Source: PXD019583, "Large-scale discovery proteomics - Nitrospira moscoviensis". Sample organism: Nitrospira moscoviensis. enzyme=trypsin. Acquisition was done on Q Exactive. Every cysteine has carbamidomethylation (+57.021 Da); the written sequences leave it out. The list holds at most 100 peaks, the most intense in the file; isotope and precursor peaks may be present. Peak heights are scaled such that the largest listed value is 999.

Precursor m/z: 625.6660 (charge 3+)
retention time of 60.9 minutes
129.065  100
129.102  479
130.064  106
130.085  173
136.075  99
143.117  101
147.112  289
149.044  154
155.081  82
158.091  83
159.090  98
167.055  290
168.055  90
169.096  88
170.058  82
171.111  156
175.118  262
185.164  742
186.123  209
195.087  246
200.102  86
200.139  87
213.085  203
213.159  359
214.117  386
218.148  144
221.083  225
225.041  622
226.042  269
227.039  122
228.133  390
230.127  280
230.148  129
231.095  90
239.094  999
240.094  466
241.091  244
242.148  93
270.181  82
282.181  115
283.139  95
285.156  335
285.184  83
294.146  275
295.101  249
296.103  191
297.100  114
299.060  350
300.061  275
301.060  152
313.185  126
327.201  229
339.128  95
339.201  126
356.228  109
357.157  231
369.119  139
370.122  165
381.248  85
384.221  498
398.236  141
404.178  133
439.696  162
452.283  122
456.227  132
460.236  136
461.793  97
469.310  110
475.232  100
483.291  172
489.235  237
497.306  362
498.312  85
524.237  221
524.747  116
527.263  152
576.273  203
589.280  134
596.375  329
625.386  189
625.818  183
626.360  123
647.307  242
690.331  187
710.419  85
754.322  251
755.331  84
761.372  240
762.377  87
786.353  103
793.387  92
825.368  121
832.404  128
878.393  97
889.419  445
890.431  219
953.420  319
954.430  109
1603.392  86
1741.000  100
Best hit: IVGGVAVINVGAATETEM(ox)K
Estimated confidence: very high, 99%
Next best: none found
Modifications: oxidation on M18; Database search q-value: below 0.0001; Protein match: Chaperonin GroEL (groEL, A0A0K2G9S5); Taxon: Nitrospira moscoviensis
Fragment assignments: 129.102 is y1-H2O | 130.085 is y1-NH3 | 147.112 is y1 | 185.164 is a2 | 200.102 is internal-GAA | 213.159 is b2 | 214.117 is internal-VGG | 228.133 is internal-GVA | 230.148 is y2-CH4SO | 270.181 is b3 | 285.156 is internal-GGVA | 294.146 is y2 | 313.185 is internal-VGGV | 327.201 is b4 | 384.221 is internal-INVG | 398.236 is internal-AVIN | 404.178 is y7-H2O++ | 439.696 is y8-H2O++ | 460.236 is y4-CH4SO | 469.310 is a6 | 497.306 is b6 | 498.312 is b6 13C | 524.237 is y4 | 589.280 is y5-CH4SO | 596.375 is b7 | 690.331 is y6-CH4SO | 754.322 is y6 | 755.331 is y6 13C | 825.368 is y7 | 832.404 is y8-CH4SO | 878.393 is y8-H2O | 889.419 is y9-CH4SO | 953.420 is y9 | 954.430 is y9 13C